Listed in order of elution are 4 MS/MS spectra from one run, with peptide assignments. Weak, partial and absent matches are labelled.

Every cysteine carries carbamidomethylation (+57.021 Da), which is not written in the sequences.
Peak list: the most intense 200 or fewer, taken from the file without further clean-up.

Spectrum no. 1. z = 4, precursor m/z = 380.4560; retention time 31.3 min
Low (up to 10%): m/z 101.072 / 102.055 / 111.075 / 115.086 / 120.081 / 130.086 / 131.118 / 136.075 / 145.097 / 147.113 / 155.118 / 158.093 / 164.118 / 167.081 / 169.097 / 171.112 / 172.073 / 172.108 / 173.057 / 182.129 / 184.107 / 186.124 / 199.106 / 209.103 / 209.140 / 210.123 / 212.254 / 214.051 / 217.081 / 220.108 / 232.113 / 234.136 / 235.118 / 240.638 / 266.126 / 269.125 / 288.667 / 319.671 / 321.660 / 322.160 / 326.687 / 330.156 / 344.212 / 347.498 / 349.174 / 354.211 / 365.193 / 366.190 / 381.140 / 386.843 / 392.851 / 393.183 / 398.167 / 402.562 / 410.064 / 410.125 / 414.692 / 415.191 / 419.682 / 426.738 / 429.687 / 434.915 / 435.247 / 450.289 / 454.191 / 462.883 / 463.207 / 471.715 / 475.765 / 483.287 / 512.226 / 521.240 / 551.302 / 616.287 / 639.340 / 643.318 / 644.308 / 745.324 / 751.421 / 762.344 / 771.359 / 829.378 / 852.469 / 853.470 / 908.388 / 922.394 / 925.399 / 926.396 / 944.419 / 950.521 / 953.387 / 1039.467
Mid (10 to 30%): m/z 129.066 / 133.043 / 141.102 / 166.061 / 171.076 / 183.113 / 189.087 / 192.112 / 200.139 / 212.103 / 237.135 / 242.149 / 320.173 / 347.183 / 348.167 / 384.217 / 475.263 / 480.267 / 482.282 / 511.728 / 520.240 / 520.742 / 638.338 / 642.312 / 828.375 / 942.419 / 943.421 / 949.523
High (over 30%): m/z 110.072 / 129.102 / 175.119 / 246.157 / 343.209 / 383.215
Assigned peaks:
175.119: y1 +R
246.157: y2 +A
343.209: y3 +P
172.108: y3^2
480.267: y4 +H
240.638: y4^2
551.302: y5 +A
638.338: y6 +S
319.671: y6^2
751.421: y7 +L
852.469: y8 +T
426.738: y8^2
949.523: y9 +P
475.263: y9^2
158.093: y1-NH3
110.072: Imm-H
111.075: Imm-H isotope
320.173: y6^2 isotope
344.212: y3 isotope
475.765: y9^2 isotope
639.340: y6 isotope
853.470: y8 isotope
950.521: y9 isotope
Assignment: ADPAGRPTLSAHPAR at M+2 - very high, 99%
Modifications: none
Calculated mass: 1515.7906 Da

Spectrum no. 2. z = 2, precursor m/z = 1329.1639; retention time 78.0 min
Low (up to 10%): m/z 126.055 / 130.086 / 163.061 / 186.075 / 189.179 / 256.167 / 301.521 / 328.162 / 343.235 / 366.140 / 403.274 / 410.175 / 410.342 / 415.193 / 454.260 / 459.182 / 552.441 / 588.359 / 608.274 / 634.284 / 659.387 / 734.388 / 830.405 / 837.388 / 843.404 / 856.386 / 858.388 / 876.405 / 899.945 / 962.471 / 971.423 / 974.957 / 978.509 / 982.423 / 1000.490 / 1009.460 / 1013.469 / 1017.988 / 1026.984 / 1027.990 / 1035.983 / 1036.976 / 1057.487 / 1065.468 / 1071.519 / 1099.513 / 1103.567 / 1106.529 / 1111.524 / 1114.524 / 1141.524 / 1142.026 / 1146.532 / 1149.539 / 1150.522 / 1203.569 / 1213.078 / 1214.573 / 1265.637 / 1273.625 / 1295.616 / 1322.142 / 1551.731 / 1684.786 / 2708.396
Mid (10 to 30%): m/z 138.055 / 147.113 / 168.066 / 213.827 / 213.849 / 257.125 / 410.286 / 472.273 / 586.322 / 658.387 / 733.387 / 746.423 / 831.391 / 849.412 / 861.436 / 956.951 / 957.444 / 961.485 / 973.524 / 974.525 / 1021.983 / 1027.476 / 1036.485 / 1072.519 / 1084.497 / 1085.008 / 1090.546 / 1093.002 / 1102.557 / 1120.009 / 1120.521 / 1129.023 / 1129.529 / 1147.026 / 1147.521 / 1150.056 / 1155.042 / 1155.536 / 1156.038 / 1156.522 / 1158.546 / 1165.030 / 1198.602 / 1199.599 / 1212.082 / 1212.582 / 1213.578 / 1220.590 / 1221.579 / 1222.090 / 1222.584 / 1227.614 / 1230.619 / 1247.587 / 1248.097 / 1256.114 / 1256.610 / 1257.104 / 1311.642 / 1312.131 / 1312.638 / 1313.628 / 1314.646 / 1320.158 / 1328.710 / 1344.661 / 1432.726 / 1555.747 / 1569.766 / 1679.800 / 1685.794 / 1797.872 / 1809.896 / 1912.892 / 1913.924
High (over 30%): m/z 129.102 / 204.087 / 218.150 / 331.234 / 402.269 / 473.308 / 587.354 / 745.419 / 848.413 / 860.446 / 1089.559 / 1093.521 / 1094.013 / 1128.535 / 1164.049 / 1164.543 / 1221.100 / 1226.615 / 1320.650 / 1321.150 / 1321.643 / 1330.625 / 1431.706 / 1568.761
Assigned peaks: no ion series assigned
Assignment: unidentified

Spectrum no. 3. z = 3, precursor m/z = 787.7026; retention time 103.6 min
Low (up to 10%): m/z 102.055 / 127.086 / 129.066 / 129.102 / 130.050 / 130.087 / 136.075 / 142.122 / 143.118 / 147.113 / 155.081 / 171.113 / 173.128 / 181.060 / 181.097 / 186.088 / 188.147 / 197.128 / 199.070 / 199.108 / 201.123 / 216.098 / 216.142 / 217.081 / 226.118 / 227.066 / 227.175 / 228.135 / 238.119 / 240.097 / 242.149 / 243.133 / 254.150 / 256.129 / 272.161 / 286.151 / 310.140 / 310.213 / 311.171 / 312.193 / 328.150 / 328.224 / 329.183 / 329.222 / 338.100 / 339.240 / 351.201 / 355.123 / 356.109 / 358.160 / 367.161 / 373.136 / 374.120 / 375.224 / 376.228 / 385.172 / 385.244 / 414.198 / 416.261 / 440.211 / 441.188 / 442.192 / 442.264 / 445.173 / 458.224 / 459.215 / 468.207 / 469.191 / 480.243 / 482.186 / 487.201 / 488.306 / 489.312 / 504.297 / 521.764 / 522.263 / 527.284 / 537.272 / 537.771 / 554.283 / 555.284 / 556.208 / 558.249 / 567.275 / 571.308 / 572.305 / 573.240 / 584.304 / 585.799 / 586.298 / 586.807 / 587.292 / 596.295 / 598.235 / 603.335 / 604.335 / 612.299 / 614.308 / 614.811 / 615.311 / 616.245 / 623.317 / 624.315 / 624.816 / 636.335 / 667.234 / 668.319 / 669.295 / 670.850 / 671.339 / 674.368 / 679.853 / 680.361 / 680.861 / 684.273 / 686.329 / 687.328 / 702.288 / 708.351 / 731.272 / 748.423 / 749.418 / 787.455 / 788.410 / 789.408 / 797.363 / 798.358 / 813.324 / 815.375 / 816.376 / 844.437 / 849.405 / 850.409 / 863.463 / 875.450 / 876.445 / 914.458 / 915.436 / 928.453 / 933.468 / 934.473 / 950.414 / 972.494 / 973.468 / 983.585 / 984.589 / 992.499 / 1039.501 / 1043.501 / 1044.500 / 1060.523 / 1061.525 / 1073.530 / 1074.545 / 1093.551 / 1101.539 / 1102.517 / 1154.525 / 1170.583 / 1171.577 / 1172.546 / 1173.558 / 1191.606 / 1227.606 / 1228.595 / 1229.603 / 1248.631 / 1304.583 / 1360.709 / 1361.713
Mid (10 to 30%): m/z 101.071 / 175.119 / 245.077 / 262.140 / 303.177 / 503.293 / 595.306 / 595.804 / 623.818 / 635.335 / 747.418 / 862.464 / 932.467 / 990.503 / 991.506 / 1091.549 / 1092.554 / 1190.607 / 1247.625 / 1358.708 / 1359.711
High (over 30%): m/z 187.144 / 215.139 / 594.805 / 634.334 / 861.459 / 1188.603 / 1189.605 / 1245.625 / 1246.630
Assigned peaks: no ion series assigned
Assignment: unknown

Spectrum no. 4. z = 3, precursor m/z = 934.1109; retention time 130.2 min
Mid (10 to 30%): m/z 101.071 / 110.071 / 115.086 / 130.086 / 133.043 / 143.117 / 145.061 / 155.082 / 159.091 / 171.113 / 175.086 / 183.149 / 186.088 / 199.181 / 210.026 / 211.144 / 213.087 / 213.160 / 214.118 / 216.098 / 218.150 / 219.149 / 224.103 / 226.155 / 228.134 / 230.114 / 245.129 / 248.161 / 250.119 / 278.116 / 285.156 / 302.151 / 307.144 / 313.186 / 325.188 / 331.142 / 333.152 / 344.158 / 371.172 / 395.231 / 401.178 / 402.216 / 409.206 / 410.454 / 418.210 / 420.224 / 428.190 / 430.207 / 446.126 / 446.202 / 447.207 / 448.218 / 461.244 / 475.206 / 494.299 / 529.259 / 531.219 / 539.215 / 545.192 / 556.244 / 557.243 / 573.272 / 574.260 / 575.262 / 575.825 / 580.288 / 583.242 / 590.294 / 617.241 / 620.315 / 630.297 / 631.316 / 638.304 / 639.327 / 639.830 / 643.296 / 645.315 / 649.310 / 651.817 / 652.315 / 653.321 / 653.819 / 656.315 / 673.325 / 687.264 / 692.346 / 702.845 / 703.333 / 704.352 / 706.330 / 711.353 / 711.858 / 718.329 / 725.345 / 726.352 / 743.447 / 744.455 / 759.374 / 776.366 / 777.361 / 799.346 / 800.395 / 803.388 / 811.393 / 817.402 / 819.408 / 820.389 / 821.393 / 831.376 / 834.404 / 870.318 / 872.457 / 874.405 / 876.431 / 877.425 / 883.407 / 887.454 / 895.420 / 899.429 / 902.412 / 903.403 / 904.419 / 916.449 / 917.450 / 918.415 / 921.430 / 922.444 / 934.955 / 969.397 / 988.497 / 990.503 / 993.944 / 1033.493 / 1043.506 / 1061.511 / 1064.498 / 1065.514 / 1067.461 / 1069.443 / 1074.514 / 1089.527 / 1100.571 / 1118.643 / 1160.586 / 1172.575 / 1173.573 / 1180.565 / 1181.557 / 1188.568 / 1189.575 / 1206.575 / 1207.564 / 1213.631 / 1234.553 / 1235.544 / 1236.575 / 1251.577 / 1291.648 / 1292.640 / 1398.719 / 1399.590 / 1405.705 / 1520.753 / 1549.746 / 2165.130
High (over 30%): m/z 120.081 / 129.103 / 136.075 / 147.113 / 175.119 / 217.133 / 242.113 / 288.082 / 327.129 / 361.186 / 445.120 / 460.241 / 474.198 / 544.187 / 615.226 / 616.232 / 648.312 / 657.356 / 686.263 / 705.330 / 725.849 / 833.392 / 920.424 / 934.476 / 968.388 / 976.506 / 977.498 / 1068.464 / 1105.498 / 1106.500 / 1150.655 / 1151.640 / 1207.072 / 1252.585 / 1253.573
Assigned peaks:
147.113: y1 +K
218.150: y2 +A
420.224: y3 +W[Oxidation]
648.312: y5 +NN
705.330: y6 +G
776.366: y7 +A
833.392: y8 +G
920.424: y9 +S
1105.498: y11 +GQ
1252.585: y12 +F
1064.498: y19^2
1206.575: y22^2 +GQV
145.061: b2 +SG
242.113: b3 +P
446.202: b5 +FG
574.260: b6 +Q
673.325: b7 +V
820.389: b8 +F
976.506: b9 +R
1188.568: b11 +PD
651.817: b12^2 +N
725.345: b13^2 +F
129.103: y1-H2O
130.086: y1-NH3
402.216: y3-H2O
902.412: y9-H2O
903.403: y9-NH3
1234.553: y12-H2O
904.419: y17-NH3^2
224.103: b3-H2O
371.172: b4-H2O
428.190: b5-H2O
556.244: b6-H2O
557.243: b6-NH3
656.315: b7-NH3
803.388: b8-NH3
643.296: b12-NH3^2
214.118: a3
418.210: a5
1160.586: a11
186.088: int GAG
216.098: int SGA
285.156: int GQV
302.151: int GPF
327.129: int PDN
344.158: int QSGA
361.186: int NFV
430.207: int PFGQ
474.198: int PDNF
101.071: Imm-Q
120.081: Imm-F
159.091: Imm-W
447.207: b5 isotope
475.206: int PDNF isotope
649.310: y5 isotope
652.315: b12^2 isotope
706.330: y6 isotope
725.849: b13^2 isotope
726.352: b13^2 2nd isotope
821.393: b8 isotope
921.430: y9 isotope
1106.500: y11 isotope
1189.575: b11 isotope
1207.072: y22^2 isotope
1207.564: y22^2 2nd isotope
Assignment: SGPFGQVFRPDNFVFGQSGAGNNW[Oxidation]AK - moderate, 70%

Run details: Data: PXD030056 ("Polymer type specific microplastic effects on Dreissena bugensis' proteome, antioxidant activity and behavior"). The sample is from Dreissena rostriformis bugensis. The peptides result from digestion with trypsin. Instrument = Q Exactive HF-X.